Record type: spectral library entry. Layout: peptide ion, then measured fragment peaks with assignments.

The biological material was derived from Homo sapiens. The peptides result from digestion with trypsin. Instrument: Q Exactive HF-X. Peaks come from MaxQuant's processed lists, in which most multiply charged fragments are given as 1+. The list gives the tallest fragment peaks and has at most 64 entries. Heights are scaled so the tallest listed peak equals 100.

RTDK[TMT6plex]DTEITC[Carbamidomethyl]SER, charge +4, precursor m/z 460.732
101.0712|5, 102.0552|9 (immonium E), 110.0716|21, 112.0872|13 (immonium R-NH3), 115.0505|7
115.0870|10, 116.0709|8, 120.0811|6, 134.0766|5, 136.0761|73
157.1091|7 (y1-H2O), 158.0929|15 (y1-NH3), 167.0560|6, 175.0718|22, 175.1195|65 (y1)
203.0669|5, 215.8748|7, 223.1084|19, 225.0438|7, 227.0406|5
230.1710|26 (intact tag), 239.0958|7, 273.2132|6, 304.1605|8 (y2), 338.1832|13
365.7255|6 (b4++), 373.1838|5 (b3), 391.1941|13 (y3), 415.2882|12, 458.2875|5
458.7883|6, 498.2807|7, 515.3066|7, 551.2258|19 (y4), 581.3438|7
652.2737|24 (y5), 659.3590|9, 725.4429|10, 766.4963|5, 845.4696|50 (b5)
872.5359|12, 885.4714|5, 902.4933|6, 928.5053|14 (b6-H2O), 946.5183|20 (b6)
1047.5653|36 (a7), 1075.5610|62 (b7), 1158.6682|25, 1186.6768|7, 1258.7037|10
1301.7145|5, 1315.7968|100, 1315.8762|7, 1400.7909|6, 1414.8029|15
1421.7686|6, 1432.8153|7, 1440.8005|5, 1457.8136|38, 1474.8383|26
1481.8000|6, 1577.8698|7, 1620.8796|16, 1637.9033|13
Confidence: 99%

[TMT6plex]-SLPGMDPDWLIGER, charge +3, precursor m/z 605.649
104.0530|29 (immonium M), 110.0715|18, 112.0759|37, 120.0810|23, 132.0811|8
133.0863|9, 136.0760|24, 138.0916|12, 155.0818|11 (internal PG), 158.0928|12 (y1-NH3)
159.0921|94 (immonium W), 175.1194|55 (y1), 185.0925|19 (internal DP-CO), 213.0875|43 (internal DP), 226.1393|11
230.1708|66 (intact tag), 248.1815|8, 272.1765|9 (internal WL-CO), 289.2081|11 (a1), 300.1714|9 (internal WL)
302.1142|10 (internal DW), 307.6894|8, 318.2063|11, 326.1467|8, 328.1149|10 (internal DPD)
344.1572|15 (y3-NH3), 361.1839|38 (y3), 376.2765|16, 399.1672|20 (internal PDW), 401.1498|22 (internal PGMD)
402.2922|31 (a2), 412.2768|9 (b2-H2O), 430.2874|100 (b2), 457.2413|9 (y4-NH3), 474.2682|56 (y4)
562.3402|11, 584.3619|77 (b4), 587.3525|44 (y5), 588.3122|8, 597.3812|30
615.3934|28, 633.3986|61, 642.4038|18, 682.4339|11, 687.4075|12 (a5)
700.4460|17, 713.4408|14, 715.4023|14 (b5), 717.4367|9, 773.4327|53 (y6)
830.4301|43 (b6), 849.4427|13, 888.4598|11 (y7), 889.4630|13, 985.5138|12 (y8)
986.5164|19, 1022.6453|9, 1040.6569|9, 1042.5089|20 (b8), 1107.6997|23
1125.7095|31, 1192.7522|93, 1210.6479|23, 1210.7635|66
Confidence: 99%

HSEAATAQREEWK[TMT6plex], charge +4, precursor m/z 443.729
101.0712|10 (immonium Q), 102.0552|9 (immonium E), 110.0715|100 (immonium H), 112.0872|7 (immonium R-NH3), 115.0869|5
136.0760|5, 145.0976|9 (internal AT-CO), 157.1260|5, 158.0929|5, 159.0922|34 (immonium W)
173.0925|5 (internal AT), 173.1290|6, 175.1195|20, 186.1536|4, 189.0876|4 (internal SE-CO)
197.1037|7 (a2), 207.0883|5 (b2-H2O), 214.7196|10, 217.0827|6 (internal SE), 223.1558|5
225.0990|31 (b2), 230.1710|64 (intact tag), 239.0958|8, 251.1149|5, 251.1511|6
262.1518|10, 268.1414|5, 306.1213|19, 318.1211|4, 336.1317|8 (b3-H2O)
354.1419|31 (b3), 376.2770|67 (y1), 397.1846|7 (a4), 407.1690|9 (b4-H2O), 425.1793|47 (b4)
468.2217|6 (b9-NH3++), 478.2066|6 (b5-H2O), 488.7764|4 (y5++), 496.2170|19 (b5), 539.9952|10
545.3300|6 (y2-NH3), 551.2590|6, 562.3568|24 (y2), 579.2542|11 (b6-H2O), 622.2968|13
691.4016|5 (y3), 820.4467|7 (y4), 977.5474|7, 1018.5240|6, 1021.5268|6
1086.5938|16 (y6-H2O), 1088.5826|9, 1104.6039|44 (y6), 1120.5739|4, 1141.6074|5
1157.6335|5 (y7-H2O), 1172.7437|18, 1175.6414|53 (y7), 1175.7524|21, 1277.6917|27
1330.8748|56, 1545.9327|5, 1618.9757|32, 1775.0974|34
Confidence: 99%

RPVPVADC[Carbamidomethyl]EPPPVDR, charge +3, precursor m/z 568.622
101.0712|7, 102.0552|25 (immonium E), 110.0715|20, 112.0871|7 (immonium R-NH3), 114.0552|7
120.0811|12, 133.0434|18 (immonium C(cam)), 133.0611|9, 141.1026|6, 155.1264|13
156.1236|13, 158.0929|9 (y1-NH3), 158.1367|7, 169.1341|10 (internal PV-CO), 173.1501|12
175.1195|68 (y1), 186.1535|9, 187.0720|9 (internal AD), 188.1601|7, 195.1134|6 (y3++)
197.1290|7 (internal PV), 199.0720|8, 203.1032|6, 214.3094|9, 225.6456|7 (b4++)
230.1710|100, 254.1620|10 (b2), 272.1725|13, 353.2307|29 (b3), 376.2770|13
409.2093|7 (internal PPVD), 428.2729|6, 456.2669|20, 486.2686|36 (y4), 506.2627|7 (internal PPPVD)
515.2949|8, 521.3581|13 (a5), 523.2900|8, 549.3524|29 (b5), 583.3216|79 (y5)
592.3945|10 (a6), 614.3635|8, 620.3901|11 (b6), 641.3835|7, 674.3220|7
680.3750|79 (y6), 735.4170|48 (b7), 745.3583|9, 804.4396|14, 980.4531|20
996.4966|9 (a9), 997.4993|15, 1024.4926|8 (b9), 1060.6490|6, 1139.6849|6
1141.6196|7, 1374.9095|7, 1534.0439|23, 1702.1328|19, 1857.2545|8
2384.5527|7, 2525.5505|8, 2529.5747|9, 2532.5676|6
Confidence: 99%

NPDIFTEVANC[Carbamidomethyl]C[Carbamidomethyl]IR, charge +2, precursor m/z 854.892
101.0712|4, 102.0552|6 (immonium E), 110.0716|25, 112.0872|5 (immonium R-NH3), 120.0811|26 (immonium F)
133.0434|7 (immonium C(cam)), 136.0762|14, 158.0929|8 (y1-NH3), 175.1195|52 (y1), 183.1134|4
184.1087|8 (a2), 185.0927|13 (internal PD-CO), 195.0771|60 (b2-NH3), 201.1240|13 (internal DI-CO), 212.1037|100 (b2)
213.0877|50 (internal PD), 229.1192|8 (internal DI), 230.1710|56, 231.0985|7 (internal TE), 231.1134|6 (internal FT-H2O)
242.1507|4, 248.1817|5, 249.1243|4 (internal FT), 268.0948|15, 272.1732|8
288.2042|9 (y2), 292.0939|35, 293.0779|17, 298.1759|6, 309.1203|16 (b3-H2O)
310.1045|50 (b3-NH3), 326.1722|19 (internal PDI), 327.1309|40 (b3), 336.1566|7, 358.2661|6
360.1568|7 (internal FTE-H2O), 376.2768|10, 378.1672|11 (internal FTE), 386.2617|10, 395.1938|14
412.2201|7 (a4), 423.1886|12 (b4-NH3), 431.2090|7 (y3-NH3), 440.2153|13 (b4), 448.2357|6 (y3)
499.3458|9, 591.2393|7 (y4-NH3), 608.2662|8 (y4), 646.4147|6, 705.2819|7 (y5-NH3)
722.3089|12 (y5), 747.4050|4, 793.3469|29 (y6), 844.4587|6, 892.4161|11 (y7)
893.4180|17, 901.4791|5, 1022.4599|19, 1122.5067|37 (y9), 1270.5774|45
1383.6610|10, 1404.7687|5, 1498.6880|4, 1710.0800|38
Confidence: 99%